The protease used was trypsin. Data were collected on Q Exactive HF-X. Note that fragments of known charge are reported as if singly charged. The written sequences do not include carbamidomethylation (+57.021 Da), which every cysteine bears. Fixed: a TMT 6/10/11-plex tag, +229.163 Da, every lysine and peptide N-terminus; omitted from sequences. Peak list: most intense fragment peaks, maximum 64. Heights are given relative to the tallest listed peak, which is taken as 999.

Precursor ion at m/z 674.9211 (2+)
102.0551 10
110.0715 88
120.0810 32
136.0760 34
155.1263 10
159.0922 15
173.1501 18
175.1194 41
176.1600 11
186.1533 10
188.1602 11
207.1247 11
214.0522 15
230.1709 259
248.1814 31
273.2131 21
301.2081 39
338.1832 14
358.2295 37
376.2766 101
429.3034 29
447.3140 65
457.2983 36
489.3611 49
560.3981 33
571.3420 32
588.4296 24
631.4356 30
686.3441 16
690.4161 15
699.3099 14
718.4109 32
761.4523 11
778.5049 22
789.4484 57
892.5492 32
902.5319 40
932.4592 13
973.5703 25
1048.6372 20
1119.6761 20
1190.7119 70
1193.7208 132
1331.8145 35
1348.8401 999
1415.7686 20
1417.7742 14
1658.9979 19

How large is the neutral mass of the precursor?
Mass (neutral) 1347.828 Da, computed as (m/z − 1.00728) × 2.

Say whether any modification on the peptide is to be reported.
No modification to report.

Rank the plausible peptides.
AGVNFAIAK 99%

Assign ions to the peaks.
imm(F)	120.08
intact tag	230.17
a_1	273.21
b_1	301.21
b_2	358.23
y_1	376.28
a_3	429.30
y_2	447.31
b_3	457.30
y_3	560.40
b_4	571.34
y_4	631.44
a_5	690.42
b_5	718.41
a_6	761.45
y_5	778.50
b_6	789.45
y_6	892.55
b_7	902.53
b_8	973.57
y_8	1048.64
parent	1348.84

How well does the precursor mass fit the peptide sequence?
Compared with the calculated m/z (674.9213), the error amounts to -0.3 ppm.

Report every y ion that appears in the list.
y1, y2, y3, y4, y5, y6 and y8.

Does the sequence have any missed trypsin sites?
Zero missed sites.

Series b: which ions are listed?
b1, b2, b3, b4, b5, b6, b7 and b8.